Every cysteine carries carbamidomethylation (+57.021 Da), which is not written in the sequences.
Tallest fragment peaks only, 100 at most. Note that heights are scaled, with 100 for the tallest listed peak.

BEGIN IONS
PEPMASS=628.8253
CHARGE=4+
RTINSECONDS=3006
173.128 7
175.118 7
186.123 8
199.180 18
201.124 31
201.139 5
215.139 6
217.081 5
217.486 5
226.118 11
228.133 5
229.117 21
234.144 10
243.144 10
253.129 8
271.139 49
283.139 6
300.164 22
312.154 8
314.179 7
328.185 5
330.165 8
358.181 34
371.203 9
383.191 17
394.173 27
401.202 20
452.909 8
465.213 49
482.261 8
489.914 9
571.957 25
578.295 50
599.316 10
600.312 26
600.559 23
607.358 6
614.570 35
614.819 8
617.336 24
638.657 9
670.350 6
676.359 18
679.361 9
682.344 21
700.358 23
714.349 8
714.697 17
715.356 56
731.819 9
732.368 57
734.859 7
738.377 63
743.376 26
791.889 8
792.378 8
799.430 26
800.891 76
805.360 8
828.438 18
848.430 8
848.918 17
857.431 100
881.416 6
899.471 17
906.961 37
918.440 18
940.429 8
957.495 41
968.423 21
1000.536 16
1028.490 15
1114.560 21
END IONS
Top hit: GK(gg)ADLTVLDENKNTALHLACSK
Probability correct: 99%
PTMs: a diglycine remnant of ubiquitin on K2 | Elemental formula: C105H178N32O37S | Theoretical neutral mass: 2511.2751 Da | Error: -1.2 ppm | Share of listed intensity explained: 73% | Cleavages seen: 19 of 21 | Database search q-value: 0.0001 | Organism: Mus musculus | Observed mass: 2511.272 Da
Fragment ions: int TV-CO 173.13 | int TV 201.12 | int LT 215.14 | int DL 229.12 | y2 234.14 | int NK 243.14 | b2-NH3 283.14 | b2 300.16 | int DLT-H2O 312.15 | int K(gg)A 314.18 | int VLD 328.19 | int DLT 330.17 | y6²⁺ 358.18 | b3 371.20 | y3 394.17 | int ADLT 401.20 | y12³⁺ 452.91 | y4 465.21 | y15³⁺ 571.96 | y5 578.30 | b5 599.32 | y21⁴⁺ 614.57 | y21⁴⁺ 13C 614.82 | y17³⁺ 638.66 | y12-NH3²⁺ 670.35 | y18³⁺ 676.36 | b6-H2O 682.34 | b6 700.36 | y19³⁺ 714.70 | y6 715.36 | y13-NH3²⁺ 734.86 | y20³⁺ 738.38 | y13²⁺ 743.38 | y14-H2O²⁺ 791.89 | y14-NH3²⁺ 792.38 | b7 799.43 | y14²⁺ 800.89 | y7 828.44 | y15-H2O²⁺ 848.43 | y15-NH3²⁺ 848.92 | y15²⁺ 857.43 | y8 899.47 | y16²⁺ 906.96 | y17²⁺ 957.50 | y9 1000.54 | y10 1114.56

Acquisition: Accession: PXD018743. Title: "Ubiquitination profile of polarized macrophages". The biological source of the sample is Mus musculus. Digestion enzyme: trypsin. These are HCD spectra acquired on Q Exactive.